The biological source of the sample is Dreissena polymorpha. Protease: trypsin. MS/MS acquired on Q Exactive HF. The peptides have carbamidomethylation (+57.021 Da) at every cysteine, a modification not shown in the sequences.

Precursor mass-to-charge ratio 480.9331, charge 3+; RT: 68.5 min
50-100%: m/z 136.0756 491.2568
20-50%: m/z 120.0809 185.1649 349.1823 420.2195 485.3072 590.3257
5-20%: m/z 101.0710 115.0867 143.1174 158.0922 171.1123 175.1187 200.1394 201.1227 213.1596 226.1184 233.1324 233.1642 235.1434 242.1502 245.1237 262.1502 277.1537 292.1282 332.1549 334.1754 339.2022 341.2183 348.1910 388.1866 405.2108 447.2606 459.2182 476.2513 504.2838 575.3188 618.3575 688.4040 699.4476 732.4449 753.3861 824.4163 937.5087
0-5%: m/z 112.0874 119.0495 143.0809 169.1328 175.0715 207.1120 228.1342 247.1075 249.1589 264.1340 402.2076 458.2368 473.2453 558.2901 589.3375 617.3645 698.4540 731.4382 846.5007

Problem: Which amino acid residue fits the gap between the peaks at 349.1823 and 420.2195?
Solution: Here the gap is 71.0372, a match for alanine (A) with its residue mass of 71.0371.

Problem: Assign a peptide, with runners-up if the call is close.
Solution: VIQYLAYVAASSR
Est. probability: 99%

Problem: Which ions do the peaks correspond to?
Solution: 175.12 [y1 +R], 262.15 [y2 +S], 349.18 [y3 +S], 420.22 [y4 +A], 491.26 [y5 +A], 590.33 [y6 +V], 753.39 [y7 +Y], 937.51 [y9 +LA], 213.16 [b2 +VI], 341.22 [b3 +Q], 504.28 [b4 +Y], 617.36 [b5 +L], 688.40 [b6 +A], 158.09 [y1-NH3], 245.12 [y2-NH3], 332.15 [y3-NH3], 402.21 [y4-H2O], 473.25 [y5-H2O], 185.16 [a2], 115.09 [int AA-CO], 143.08 [int AA], 143.12 [int VA-CO], 171.11 [int VA], 175.07 [int SS], 242.15 [int IQ], 249.16 [int YL-CO], 264.13 [int QY-CO], 277.15 [int YL], 292.13 [int QY], 334.18 [int AYV], 348.19 [int YLA], 405.21 [int IQY], 447.26 [int LAYV], 476.25 [int QYLA], 101.07 [imm. Q], 112.09 [imm. R-NH3], 136.08 [imm. Y]

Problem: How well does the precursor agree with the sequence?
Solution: Using the theoretical m/z of 480.9330, one obtains an error of +0.1 ppm.